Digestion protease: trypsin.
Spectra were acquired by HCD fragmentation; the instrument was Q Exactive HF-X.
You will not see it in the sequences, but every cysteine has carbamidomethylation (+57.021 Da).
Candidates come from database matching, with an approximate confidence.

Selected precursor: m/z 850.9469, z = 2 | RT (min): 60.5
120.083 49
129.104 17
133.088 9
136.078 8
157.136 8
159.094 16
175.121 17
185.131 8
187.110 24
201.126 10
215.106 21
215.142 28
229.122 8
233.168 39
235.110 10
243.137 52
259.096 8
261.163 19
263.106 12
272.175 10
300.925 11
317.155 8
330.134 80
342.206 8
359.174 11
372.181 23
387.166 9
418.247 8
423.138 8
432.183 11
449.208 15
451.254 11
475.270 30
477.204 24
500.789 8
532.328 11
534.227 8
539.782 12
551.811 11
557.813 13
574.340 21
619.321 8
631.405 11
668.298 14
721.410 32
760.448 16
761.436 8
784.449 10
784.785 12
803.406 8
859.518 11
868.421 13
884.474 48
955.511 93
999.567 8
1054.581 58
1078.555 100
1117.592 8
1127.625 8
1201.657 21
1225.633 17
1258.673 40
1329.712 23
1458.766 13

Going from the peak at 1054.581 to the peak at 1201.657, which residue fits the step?
Taking the difference yields 147.076, in agreement with phenylalanine (F), residue mass 147.068.

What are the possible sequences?
IEEAGFVAYFVGGSVR
Probability correct: 0.99
Also possible: none

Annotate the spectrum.
175.121 -> y1; 418.247 -> y4; 475.270 -> y5; 574.340 -> y6; 721.410 -> y7; 884.474 -> y8; 955.511 -> y9; 1054.581 -> y10; 1201.657 -> y11; 1258.673 -> y12; 1329.712 -> y13; 1458.766 -> y14; 243.137 -> b2; 372.181 -> b3; 215.142 -> a2; 187.110 -> int SV; 235.110 -> int AY; 259.096 -> int EE; 120.083 -> imm(F); 136.078 -> imm(Y)
Looks chimeric with: DVDFFPLTVNYDEK (2+, m/z 851.41): 215.106 -> b2; 330.134 -> b3; 477.204 -> b4; 668.298 -> y5; 868.421 -> y7; 1078.555 -> y9; 1225.633 -> y10